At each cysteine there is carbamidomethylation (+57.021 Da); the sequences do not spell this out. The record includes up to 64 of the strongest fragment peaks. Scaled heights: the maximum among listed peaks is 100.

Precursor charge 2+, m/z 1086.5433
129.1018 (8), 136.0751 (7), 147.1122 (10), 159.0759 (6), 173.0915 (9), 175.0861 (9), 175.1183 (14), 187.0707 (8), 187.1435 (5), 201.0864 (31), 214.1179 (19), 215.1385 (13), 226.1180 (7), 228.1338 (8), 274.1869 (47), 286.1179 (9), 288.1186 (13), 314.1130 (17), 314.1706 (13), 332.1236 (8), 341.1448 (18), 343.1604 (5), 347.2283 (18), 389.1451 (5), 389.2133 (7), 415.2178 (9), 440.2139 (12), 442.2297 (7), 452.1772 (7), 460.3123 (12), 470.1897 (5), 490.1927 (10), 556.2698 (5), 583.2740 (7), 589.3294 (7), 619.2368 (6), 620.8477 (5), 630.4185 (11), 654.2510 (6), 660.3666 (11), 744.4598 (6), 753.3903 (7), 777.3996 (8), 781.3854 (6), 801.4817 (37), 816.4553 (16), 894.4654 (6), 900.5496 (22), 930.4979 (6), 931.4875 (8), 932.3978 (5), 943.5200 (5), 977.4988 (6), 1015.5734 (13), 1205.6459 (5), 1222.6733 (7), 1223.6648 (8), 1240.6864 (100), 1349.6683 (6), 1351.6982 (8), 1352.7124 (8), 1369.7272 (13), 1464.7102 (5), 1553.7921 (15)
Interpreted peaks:
m/z 129.1018: y1-H2O+
m/z 147.1122: y1+
m/z 159.0759: TG internal
m/z 173.0915: a2+
m/z 187.0707: GE internal
m/z 187.1435: LT-CO internal
m/z 201.0864: b2+
m/z 215.1385: LT internal
m/z 226.1180: PQ internal
m/z 288.1186: TGE internal
m/z 314.1130: EW[Oxidation]-H2O internal
m/z 314.1706: b3+
m/z 332.1236: EW[Oxidation] internal
m/z 341.1448: PQD internal
m/z 343.1604: QDV internal
m/z 347.2283: y3+
m/z 389.1451: GEW[Oxidation] internal
m/z 415.2178: b4+
m/z 440.2139: PQDV internal
m/z 460.3123: y4+
m/z 470.1897: EPQD internal
m/z 490.1927: TGEW[Oxidation] internal
m/z 583.2740: b6-H2O+
m/z 620.8477: y12++
m/z 630.4185: y6+
m/z 744.4598: y7+
m/z 777.3996: y14-H2O++
m/z 801.4817: y8+
m/z 900.5496: y9+
m/z 932.3978: b8+
m/z 977.4988: y18-H2O++
m/z 1015.5734: y10+
m/z 1222.6733: y12-H2O+
m/z 1223.6648: y12-NH3+
m/z 1240.6864: y12+
m/z 1352.7124: y13-NH3+
m/z 1369.7272: y13+
m/z 1553.7921: y14-H2O+
Suggested sequence: AELTGEW[Oxidation]EPQDVGNGLLTVK
Reliability: moderate

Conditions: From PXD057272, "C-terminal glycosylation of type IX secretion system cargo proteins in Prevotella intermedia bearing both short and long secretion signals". Sampled organism(s): Prevotella intermedia ATCC 25611 = DSM 20706. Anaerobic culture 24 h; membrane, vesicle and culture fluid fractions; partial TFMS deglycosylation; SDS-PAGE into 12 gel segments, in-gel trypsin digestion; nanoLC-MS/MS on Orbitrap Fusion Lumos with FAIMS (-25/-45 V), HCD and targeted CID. Experimental condition: strain: ATCC 25611; medium: brain-heart infusion and tryptic soy broth with hemin, vitamin K and cysteine; time: 24 h growth. The digest was prepared with trypsin. MS/MS acquired on Orbitrap Fusion Lumos.